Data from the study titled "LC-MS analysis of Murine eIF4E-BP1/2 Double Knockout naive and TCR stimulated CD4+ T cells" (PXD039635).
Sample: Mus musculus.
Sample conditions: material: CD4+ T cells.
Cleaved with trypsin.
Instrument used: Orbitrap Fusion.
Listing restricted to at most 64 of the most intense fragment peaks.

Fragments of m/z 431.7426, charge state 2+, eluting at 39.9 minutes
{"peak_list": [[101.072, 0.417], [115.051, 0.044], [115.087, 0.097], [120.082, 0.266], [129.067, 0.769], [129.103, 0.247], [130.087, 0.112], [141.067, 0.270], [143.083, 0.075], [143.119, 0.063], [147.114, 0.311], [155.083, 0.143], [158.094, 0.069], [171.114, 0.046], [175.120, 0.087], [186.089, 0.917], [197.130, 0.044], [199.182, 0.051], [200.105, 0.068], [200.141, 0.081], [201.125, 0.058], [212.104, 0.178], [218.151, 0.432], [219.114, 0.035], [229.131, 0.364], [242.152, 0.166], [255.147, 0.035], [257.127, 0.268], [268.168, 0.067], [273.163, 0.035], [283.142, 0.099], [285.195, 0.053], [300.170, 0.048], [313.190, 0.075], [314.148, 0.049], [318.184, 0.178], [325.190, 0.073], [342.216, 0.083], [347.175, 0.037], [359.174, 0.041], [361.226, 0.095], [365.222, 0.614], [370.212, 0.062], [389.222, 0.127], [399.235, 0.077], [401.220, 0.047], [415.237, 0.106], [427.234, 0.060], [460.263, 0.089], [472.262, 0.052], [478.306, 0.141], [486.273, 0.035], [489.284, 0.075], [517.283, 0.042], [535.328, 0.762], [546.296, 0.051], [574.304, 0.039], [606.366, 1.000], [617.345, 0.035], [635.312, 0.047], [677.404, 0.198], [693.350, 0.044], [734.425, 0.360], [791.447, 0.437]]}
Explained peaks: 147.114 (y1+); 218.151 (y2+); 365.222 (y3+); 478.306 (y4+); 535.328 (y5+); 268.168 (y5++); 606.366 (y6+); 677.404 (y7+); 734.425 (y8+); 791.447 (y9+); 129.067 (b2+); 186.089 (b3+); 257.127 (b4+); 129.103 (y1-H2O+); 130.087 (y1-NH3+); 200.141 (y2-H2O+); 201.125 (y2-NH3+); 101.072 (a2+); 158.094 (a3+); 229.131 (a4+); 115.051 (int GG); 115.087 (int AA-CO); 143.083 (int AA); 143.119 (int GL-CO); 171.114 (int GL); 200.105 (int GAA); 219.114 (int FA); 242.152 (int AGL); 313.190 (int AAGL); 318.184 (int GLF); 389.222 (int AGLF); 120.082 (imm F)
Leading candidate: AGGAAGLFAK
Conf.: very high
Mods: none; Formula: C39H63N11O11; Theoretical neutral mass: 861.4709 Da; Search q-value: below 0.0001; Protein's organism: Mus musculus; Order taken from the database: none